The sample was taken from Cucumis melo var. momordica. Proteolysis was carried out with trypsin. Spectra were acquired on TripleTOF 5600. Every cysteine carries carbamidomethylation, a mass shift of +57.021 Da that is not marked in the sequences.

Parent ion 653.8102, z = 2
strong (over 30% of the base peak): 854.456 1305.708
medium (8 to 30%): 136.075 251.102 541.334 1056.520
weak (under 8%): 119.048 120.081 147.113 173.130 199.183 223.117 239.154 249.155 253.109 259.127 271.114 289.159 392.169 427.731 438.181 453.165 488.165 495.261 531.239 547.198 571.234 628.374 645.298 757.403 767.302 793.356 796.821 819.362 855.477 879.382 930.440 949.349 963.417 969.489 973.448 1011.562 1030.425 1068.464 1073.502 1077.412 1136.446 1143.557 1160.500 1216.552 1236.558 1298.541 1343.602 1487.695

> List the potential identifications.
YSSDPESPPSLK
Confidence: very strong, 99%

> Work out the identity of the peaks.
854.456 = y8, 136.075 = imm. Y, 541.334 = y5, 1056.520 = y10, 251.102 = b2, 453.165 = b4, 645.298 = p-NH3++, 427.731 = y8++, 628.374 = y6, 1143.557 = y11, 1160.500 = b11, 147.113 = y1, 757.403 = y7, 969.489 = y9